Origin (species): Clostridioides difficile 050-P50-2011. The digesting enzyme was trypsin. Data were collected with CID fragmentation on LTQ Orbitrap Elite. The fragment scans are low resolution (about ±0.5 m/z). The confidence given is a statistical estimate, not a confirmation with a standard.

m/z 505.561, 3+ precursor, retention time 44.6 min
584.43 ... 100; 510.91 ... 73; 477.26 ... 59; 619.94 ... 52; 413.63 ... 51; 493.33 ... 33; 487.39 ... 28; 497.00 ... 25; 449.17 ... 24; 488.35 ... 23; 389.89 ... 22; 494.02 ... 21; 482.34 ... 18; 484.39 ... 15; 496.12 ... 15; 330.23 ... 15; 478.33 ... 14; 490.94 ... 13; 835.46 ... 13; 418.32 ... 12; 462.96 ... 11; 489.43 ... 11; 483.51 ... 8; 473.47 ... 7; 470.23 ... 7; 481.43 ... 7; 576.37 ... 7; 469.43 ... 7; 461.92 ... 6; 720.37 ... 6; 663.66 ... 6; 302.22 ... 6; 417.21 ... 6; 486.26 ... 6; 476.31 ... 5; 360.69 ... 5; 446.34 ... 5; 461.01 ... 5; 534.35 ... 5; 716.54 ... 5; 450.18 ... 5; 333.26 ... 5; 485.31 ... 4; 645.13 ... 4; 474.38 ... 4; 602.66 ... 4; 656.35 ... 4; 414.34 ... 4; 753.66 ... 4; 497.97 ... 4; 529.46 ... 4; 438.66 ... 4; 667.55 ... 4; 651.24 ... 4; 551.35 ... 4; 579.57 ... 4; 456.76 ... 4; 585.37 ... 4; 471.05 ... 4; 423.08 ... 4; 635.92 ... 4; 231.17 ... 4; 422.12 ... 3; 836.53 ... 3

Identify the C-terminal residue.
Arginine [R].

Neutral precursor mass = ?
It comes to 1513.661 Da, via (m/z − 1.00728) × 3.

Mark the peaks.
330.23: b3-H2O
360.69: y6++
413.63: y11+++
418.32: y7++
462.96: y12+++
477.26: b4-H2O
478.33: b4-H2O M+1
482.34: y8++
510.91: y9++
576.37: y4
584.43: y10++
619.94: y11++
720.37: y6
835.46: y7
836.53: y7 M+1

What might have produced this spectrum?
EFAFGQDGSYTHR
Estimated probability: 99%
Next best: nothing close

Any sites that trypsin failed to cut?
The peptide contains none.

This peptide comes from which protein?
Methionine--tRNA ligase (metG, A0AB74R6E0), residues 328 to 340 (shared; other genes: 1).

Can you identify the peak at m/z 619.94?
The peak at m/z 619.94 is y11++: the last 11 residues (AFGQDGSYTHR), charge 2+.

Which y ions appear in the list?
y4, y6, y7, y8, y9, y10, y11 and y12.